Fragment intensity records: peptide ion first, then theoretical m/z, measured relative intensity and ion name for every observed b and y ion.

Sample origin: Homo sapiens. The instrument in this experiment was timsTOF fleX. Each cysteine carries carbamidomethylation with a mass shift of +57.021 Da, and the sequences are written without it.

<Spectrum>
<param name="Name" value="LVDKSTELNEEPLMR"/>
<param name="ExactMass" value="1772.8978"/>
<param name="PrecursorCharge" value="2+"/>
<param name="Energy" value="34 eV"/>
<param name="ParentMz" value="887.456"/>
<m_z>516.296 543.314 644.361 645.339 773.404 886.488 888.424 1129.573 1130.551 1231.599</m_z>
<h>68 47 33 57 54 100 59 49 52 24</h>
<label>"y4" "b5" "b6" "y5" "b7" "b8" "y7" "b10" "y9" "y10"</label>
</Spectrum>

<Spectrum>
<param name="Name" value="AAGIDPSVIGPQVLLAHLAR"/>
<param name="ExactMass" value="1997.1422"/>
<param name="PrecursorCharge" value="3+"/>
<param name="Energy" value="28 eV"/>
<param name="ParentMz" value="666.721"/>
<m_z>428.214 496.299 559.346 567.336 612.299 644.398 680.420 693.933 711.367 785.975 793.504 824.451 843.489 877.004 881.473 928.541 1174.705 1287.790</m_z>
<h>89 45 100 44 16 61 38 69 30 49 40 55 49 9 28 38 26 7</h>
<label>"b5" "y4" "y10^2+" "y5" "b7" "y12^2+" "y6" "y13^2+" "b8" "y15^2+" "y7" "b9" "y16^2+" "b18^2+" "b10" "y18^2+" "y11" "y12"</label>
</Spectrum>

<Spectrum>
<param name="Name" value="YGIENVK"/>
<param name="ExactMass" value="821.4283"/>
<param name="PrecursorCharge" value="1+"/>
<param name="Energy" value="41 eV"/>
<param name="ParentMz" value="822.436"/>
<m_z>360.224 463.219 489.267 577.262 602.351 676.330</m_z>
<h>10 100 44 36 35 93</h>
<label>"y3" "b4" "y4" "b5" "y5" "b6"</label>
</Spectrum>

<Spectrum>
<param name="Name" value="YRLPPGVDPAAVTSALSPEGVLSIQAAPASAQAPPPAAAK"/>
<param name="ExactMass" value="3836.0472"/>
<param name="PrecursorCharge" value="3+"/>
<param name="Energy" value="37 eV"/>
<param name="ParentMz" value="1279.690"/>
<m_z>651.382 898.478 1008.547 1176.637 1247.674 1458.777</m_z>
<h>43 72 35 100 12 12</h>
<label>"y7" "b8" "y11" "y13" "y14" "b30^2+"</label>
</Spectrum>

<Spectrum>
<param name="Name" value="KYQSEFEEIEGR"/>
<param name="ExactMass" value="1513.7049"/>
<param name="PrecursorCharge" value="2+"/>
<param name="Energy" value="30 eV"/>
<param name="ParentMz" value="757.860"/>
<m_z>420.224 474.267 732.352 912.410 1008.463 1095.495 1283.579 1386.617</m_z>
<h>85 100 42 65 26 32 68 62</h>
<label>"b3" "y4" "y6" "b7" "y8" "y9" "b10" "y11"</label>
</Spectrum>

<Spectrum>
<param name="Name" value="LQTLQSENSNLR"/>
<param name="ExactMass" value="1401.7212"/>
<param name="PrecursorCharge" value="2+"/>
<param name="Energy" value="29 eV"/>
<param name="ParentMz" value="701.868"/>
<m_z>242.150 288.203 343.198 402.246 456.282 489.278 584.340 603.321 732.363 800.415 819.396 914.458 947.454 1001.490 1060.538 1161.586 1228.617</m_z>
<h>77 65 77 47 48 83 81 77 56 43 67 31 100 90 64 87 60</h>
<label>"b2" "y2" "b3" "y3" "b4" "y4" "b5" "y5" "y6" "b7" "y7" "b8" "y8" "b9" "y9" "y10" "b11"</label>
</Spectrum>

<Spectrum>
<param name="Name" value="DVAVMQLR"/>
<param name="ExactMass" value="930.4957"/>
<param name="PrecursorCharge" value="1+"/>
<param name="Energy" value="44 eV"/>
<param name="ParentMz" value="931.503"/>
<m_z>286.140 516.249 644.307 717.408 757.391 816.476</m_z>
<h>100 73 21 48 57 69</h>
<label>"b3" "b5" "b6" "y6" "b7" "y7"</label>
</Spectrum>

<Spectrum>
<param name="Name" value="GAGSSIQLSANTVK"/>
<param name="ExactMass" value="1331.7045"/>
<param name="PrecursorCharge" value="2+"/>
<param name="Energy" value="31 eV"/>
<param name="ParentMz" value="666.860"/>
<m_z>347.229 473.235 532.309 619.341 732.425 860.484 973.568 986.490 1060.600</m_z>
<h>72 45 60 100 12 77 76 80 28</h>
<label>"y3" "b6" "y5" "y6" "y7" "y8" "y9" "b11" "y10"</label>
</Spectrum>

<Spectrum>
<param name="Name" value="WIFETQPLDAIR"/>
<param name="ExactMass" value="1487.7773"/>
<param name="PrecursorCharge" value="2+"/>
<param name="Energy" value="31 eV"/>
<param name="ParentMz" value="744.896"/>
<m_z>288.203 300.171 359.240 447.239 474.267 576.282 677.329 684.404 805.388 812.462 913.510 1042.553 1189.621 1201.589 1314.673</m_z>
<h>5 69 36 36 56 23 20 49 31 47 48 35 100 39 12</h>
<label>"y2" "b2" "y3" "b3" "y4" "b4" "b5" "y6" "b6" "y7" "y8" "y9" "y10" "b10" "b11"</label>
</Spectrum>

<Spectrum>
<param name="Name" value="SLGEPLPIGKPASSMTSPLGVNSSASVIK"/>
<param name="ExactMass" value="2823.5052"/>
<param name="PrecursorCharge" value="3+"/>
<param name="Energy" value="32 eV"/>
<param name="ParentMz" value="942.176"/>
<m_z>359.265 387.187 586.338 597.324 604.366 629.854 680.378 745.898 783.913 805.441 807.461 827.429 904.510 932.498 961.531 981.022 1009.533 1074.615 1114.601 1154.596 1160.667 1171.668 1219.670 1258.700 1339.707</m_z>
<h>38 38 59 59 36 55 38 47 94 44 43 100 56 33 35 55 64 28 27 53 20 34 46 45 28</h>
<label>"y3" "b4" "y12^2+" "b6" "y6" "y13^2+" "y14^2+" "y15^2+" "b16^2+" "y8" "b8" "b17^2+" "y9" "b19^2+" "y10" "y20^2+" "y21^2+" "y11" "y23^2+" "b24^2+" "b12" "y12" "y25^2+" "y13" "b28^2+"</label>
</Spectrum>

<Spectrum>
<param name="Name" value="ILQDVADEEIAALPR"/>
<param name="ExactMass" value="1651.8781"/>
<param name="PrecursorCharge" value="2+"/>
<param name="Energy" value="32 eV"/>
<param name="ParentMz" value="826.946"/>
<m_z>272.172 355.234 385.256 456.293 470.261 527.330 569.329 640.366 755.393 769.457 884.436 898.499 1013.479 1013.526 1084.563 1126.563 1268.637 1298.659 1381.721 1426.717</m_z>
<h>72 44 72 70 43 58 100 59 38 20 46 28 18 45 72 24 34 10 34 37</h>
<label>"y2" "b3" "y3" "y4" "b4" "y5" "b5" "b6" "b7" "y7" "b8" "y8" "b9" "y9" "y10" "b10" "b12" "y12" "b13" "y13"</label>
</Spectrum>

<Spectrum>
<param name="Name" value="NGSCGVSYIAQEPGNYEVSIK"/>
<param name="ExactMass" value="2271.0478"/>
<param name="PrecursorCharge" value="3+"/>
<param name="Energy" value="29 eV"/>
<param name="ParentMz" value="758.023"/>
<m_z>419.134 476.156 503.764 568.285 575.224 632.314 662.256 825.320 909.468 938.404 1006.520 1007.483 1009.441 1135.563 1137.499 1266.542 1334.659</m_z>
<h>77 100 81 85 30 59 46 51 45 61 52 46 32 8 51 54 22</h>
<label>"b4" "b5" "y9^2+" "y10^2+" "b6" "y11^2+" "b7" "b8" "y8" "b9" "y9" "y18^2+" "b10" "y10" "b11" "b12" "y12"</label>
</Spectrum>

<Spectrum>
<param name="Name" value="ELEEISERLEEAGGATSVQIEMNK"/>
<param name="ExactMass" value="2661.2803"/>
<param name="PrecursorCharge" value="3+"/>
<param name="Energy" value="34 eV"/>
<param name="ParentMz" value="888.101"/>
<m_z>243.134 261.156 372.177 392.196 431.229 474.745 501.219 521.239 525.268 560.787 589.298 614.303 614.806 617.808 634.323 653.327 679.328 701.335 714.846 717.848 743.357 762.381 771.868 807.386 857.910 861.450 901.426 916.962 948.482 950.960 981.483 986.479 1014.990 1025.000 1049.530 1071.532 1081.542 1099.563 1120.567 1136.053 1146.063 1177.588 1201.573 1210.584 1228.606 1234.610 1267.126 1305.647 1357.648 1434.689 1485.707</m_z>
<h>41 35 12 41 25 47 39 65 34 57 32 33 36 51 35 45 40 28 37 10 75 51 42 67 57 24 30 83 85 30 32 16 19 32 100 19 34 16 26 21 34 55 46 30 25 26 21 16 38 12 11</h>
<label>"b2" "y2" "b3" "y3" "y7^2+" "y8^2+" "b4" "y4" "y9^2+" "y10^2+" "y11^2+" "b5" "b10^2+" "y12^2+" "y5" "y13^2+" "b11^2+" "b6" "b12^2+" "y14^2+" "b13^2+" "y6" "b14^2+" "b15^2+" "b16^2+" "y7" "b17^2+" "y17^2+" "y8" "b18^2+" "y18^2+" "b8" "b19^2+" "y19^2+" "y9" "b20^2+" "y20^2+" "b9" "y10" "b21^2+" "y21^2+" "y11" "b22^2+" "y22^2+" "b10" "y12" "y23^2+" "y13" "b11" "y14" "b13"</label>
</Spectrum>